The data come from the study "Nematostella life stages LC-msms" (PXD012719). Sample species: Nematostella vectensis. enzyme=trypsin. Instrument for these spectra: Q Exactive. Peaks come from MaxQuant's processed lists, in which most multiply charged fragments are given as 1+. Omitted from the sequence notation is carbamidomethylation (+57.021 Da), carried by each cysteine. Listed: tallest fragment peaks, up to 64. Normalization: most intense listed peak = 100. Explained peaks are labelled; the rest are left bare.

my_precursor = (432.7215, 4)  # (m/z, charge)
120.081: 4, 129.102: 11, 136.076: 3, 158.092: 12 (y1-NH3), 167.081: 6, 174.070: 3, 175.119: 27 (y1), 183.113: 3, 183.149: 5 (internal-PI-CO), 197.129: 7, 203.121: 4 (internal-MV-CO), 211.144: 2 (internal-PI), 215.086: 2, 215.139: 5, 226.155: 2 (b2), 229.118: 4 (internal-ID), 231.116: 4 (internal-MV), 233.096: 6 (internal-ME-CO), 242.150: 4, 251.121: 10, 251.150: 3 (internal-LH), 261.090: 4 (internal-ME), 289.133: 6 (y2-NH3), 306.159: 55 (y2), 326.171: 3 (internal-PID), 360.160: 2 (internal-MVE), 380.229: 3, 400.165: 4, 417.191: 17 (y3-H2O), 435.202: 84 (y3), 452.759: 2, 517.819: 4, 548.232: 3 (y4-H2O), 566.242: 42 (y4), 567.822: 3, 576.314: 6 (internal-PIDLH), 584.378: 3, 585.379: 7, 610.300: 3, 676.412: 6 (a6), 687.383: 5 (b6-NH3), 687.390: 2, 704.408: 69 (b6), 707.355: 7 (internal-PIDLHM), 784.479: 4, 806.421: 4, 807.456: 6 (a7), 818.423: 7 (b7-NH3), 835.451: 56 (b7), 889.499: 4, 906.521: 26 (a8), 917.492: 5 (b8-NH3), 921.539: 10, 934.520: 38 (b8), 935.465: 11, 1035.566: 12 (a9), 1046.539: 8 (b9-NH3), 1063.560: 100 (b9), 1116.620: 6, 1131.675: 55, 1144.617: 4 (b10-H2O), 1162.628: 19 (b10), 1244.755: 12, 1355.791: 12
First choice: KPIDLHMVEVMEMR (firm)
Modifications: none
Calculated mass: 1726.8569 Da
Backbone bonds with an ion: 9 of 13
Protein match: Uncharacterized protein (NEMVEDRAFT_v1g160314, A7RLY5)
Location: 184-197
Taxon: Nematostella vectensis
Neutral mass: 1726.857 Da